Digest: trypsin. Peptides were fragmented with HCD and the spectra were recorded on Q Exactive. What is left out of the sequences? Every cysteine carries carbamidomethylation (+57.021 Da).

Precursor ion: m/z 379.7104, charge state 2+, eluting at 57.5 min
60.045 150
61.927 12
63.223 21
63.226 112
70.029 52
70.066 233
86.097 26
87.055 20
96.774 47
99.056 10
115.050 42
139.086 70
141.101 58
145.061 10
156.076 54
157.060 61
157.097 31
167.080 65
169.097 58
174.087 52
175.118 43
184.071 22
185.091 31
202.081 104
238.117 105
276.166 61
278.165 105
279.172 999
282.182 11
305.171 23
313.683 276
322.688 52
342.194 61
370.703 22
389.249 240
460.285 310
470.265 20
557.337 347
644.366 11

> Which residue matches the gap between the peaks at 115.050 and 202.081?
With a residue mass of 87.032, serine (S) matches the gap of 87.031.

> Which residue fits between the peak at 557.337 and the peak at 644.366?
The gap is 87.029, which matches serine (S), residue mass 87.032.

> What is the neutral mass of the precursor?
Using (m/z − 1.00728) × 2, the mass is 757.406 Da.

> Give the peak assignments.
y1 +R = 175.118; y2 +T = 276.166; y3 +L = 389.249; y4 +A = 460.285; y5 +P = 557.337; y5++ = 279.172; y6 +S = 644.366; y6++ = 322.688; b2 +GG = 115.050; b3 +S = 202.081; y6-H2O++ = 313.683; y7-H2O++ = 342.194; b3-H2O = 184.071; a2 = 87.055; a3 = 174.087; parent-H2O++ = 370.703; PA-CO internal = 141.101; GS internal = 145.061; SP-CO internal = 157.097; SP-H2O internal = 167.080; PA internal = 169.097; SP internal = 185.091; PAL internal = 282.182; imm S = 60.045; imm P = 70.066; imm L/I = 86.097

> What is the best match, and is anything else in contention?
GGSPALTR, very strong

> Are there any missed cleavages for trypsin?
None.

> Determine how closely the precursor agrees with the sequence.
The m/z should be 379.7114 in theory, so the error is -2.6 ppm.